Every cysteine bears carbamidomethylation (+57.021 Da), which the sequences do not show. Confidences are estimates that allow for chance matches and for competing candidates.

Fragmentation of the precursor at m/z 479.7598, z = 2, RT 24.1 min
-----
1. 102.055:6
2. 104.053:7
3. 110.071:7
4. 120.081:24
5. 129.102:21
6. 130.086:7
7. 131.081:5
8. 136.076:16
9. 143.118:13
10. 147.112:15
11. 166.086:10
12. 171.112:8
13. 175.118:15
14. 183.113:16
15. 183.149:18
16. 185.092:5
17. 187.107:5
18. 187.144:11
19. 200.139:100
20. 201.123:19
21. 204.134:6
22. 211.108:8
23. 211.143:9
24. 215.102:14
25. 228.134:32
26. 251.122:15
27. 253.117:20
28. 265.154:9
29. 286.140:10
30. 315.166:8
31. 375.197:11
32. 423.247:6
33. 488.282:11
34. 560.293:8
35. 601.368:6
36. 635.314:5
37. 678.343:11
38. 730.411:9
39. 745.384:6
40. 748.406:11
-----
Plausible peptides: {"EVELLAER": "90%"}
Elemental formula: C41H71N11O15
Calculated monoisotopic mass: 957.5131 Da
Mass error: -8.4 ppm
Intensity explained: 16%
Observed mass: 957.505 Da
Residues whose order the peaks leave open: E1-V2, A6-E7
Fragment assignments: 102.06 = a1, 175.12 = y1, 201.12 = a2, 211.11 = b2-H2O, 375.20 = y3, 488.28 = y4, 601.37 = y5, 730.41 = y6

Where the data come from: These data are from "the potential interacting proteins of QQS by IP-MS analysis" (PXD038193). Organism of origin: Arabidopsis thaliana. Sample details: material: anthers; time: flower stage 12-15; genotype: QQS overexpression (35S:QQS-Flag); extract: anti-FLAG immunoprecipitation. Protease: trypsin. The measurements used LTQ as the mass spectrometer and HCD for fragmentation.